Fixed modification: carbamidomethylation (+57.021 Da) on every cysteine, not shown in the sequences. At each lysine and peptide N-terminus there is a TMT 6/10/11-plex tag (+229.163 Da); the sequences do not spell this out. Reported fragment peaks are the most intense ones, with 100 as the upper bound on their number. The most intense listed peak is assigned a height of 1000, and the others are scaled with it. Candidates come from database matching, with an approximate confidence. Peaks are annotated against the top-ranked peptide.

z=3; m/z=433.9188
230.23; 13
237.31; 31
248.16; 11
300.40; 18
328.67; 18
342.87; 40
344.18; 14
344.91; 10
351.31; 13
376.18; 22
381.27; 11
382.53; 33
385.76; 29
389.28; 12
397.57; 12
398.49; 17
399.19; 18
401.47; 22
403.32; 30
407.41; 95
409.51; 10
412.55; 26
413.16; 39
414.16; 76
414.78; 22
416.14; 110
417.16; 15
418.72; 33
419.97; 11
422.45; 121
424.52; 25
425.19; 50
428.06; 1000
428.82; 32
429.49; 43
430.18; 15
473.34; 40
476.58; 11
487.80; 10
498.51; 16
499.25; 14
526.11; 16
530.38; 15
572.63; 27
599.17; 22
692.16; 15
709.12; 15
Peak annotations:
| m/z | ion |
|---|---|
| 376.18 | y1 |
| 385.76 | b6++ |
| 428.06 | parent-H2O+++ |
| 473.34 | y2 |
| 599.17 | b4 |
Candidate: SPGQGNGPK - 99%
Mods: only the fixed ones
Chemical formula: C50[13C]8H96N14[15N]2O17
Calculated monoisotopic mass: 1298.7348 Da
Mass error: -0.2 ppm
Explained intensity: 48%
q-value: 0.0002
Taxon: Mus musculus
Precursor neutral mass: 1298.735 Da
Residues the ladder does not order: S1-Q4, G5-N6

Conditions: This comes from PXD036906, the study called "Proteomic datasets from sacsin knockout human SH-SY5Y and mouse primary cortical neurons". Material from Mus musculus was analysed. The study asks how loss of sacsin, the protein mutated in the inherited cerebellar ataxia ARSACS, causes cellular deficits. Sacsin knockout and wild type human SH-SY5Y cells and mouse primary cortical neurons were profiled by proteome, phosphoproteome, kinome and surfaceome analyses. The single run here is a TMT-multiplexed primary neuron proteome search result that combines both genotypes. Cleaved with trypsin. Fragmentation was done with CID. Expect fragment mass errors of up to 0.5 m/z.